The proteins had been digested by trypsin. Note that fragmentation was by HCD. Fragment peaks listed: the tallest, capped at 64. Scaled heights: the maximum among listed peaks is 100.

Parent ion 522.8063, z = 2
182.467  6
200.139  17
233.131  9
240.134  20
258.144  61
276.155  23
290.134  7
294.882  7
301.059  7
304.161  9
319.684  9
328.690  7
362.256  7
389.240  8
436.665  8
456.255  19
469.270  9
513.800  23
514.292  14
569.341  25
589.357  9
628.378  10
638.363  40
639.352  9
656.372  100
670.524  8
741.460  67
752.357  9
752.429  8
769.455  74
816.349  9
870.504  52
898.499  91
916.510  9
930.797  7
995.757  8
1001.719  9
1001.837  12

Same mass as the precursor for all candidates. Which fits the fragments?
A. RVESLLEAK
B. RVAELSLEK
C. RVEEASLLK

B

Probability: 99%
Fragment assignments: 258.144 is y2-H2O; 276.155 is y2; 319.684 is b6-H2O++; 328.690 is b6++; 389.240 is y3; 456.255 is b4; 513.800 is precursor-H2O++; 514.292 is precursor-NH3++; 569.341 is b5; 589.357 is y5; 628.378 is a6; 638.363 is b6-H2O; 639.352 is b6-NH3; 656.372 is b6; 741.460 is a7; 752.429 is b7-NH3; 769.455 is b7; 870.504 is a8; 898.499 is b8